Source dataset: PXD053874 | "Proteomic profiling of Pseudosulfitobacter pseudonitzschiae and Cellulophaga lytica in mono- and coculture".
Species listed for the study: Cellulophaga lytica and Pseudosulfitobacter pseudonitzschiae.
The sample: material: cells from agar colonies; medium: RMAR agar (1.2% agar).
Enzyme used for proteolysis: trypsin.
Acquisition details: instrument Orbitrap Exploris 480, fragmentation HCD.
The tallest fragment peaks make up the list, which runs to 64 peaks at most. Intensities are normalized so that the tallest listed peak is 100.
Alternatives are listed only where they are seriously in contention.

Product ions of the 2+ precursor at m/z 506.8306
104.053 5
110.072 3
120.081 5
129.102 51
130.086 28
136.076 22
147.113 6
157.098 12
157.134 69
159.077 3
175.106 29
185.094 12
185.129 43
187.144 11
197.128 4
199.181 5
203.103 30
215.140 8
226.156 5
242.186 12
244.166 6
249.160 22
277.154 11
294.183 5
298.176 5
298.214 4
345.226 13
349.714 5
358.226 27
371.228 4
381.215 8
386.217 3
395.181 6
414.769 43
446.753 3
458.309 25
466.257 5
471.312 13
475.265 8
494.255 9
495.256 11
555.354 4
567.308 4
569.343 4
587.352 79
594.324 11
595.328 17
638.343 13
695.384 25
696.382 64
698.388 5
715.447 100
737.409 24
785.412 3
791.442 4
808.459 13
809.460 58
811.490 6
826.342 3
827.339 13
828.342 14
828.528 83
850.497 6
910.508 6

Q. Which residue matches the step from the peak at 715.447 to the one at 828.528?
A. The difference is 113.081, which corresponds to leucine or isoleucine (L/I), residue mass 113.084.

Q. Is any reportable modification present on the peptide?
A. None to report.

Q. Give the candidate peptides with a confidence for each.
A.
1. AIIKELGIR	0.99

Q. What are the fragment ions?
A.
157.134,a2
185.129,b2
242.186,internal IK
294.183,y5(2+)
298.214,b3
345.226,y3
349.714,y6-NH3(2+)
358.226,y6(2+)
371.228,internal IKE
414.769,y7(2+)
458.309,y4
471.312,y8(2+)
555.354,b5
569.343,y5-H2O
587.352,y5
715.447,y6
828.528,y7
Another precursor seems to contribute: YLVAWHPK [z=2] - y1 147.113, y2 244.166, b2 277.154, y4 567.308, y5 638.343, y6 737.409, y7 850.497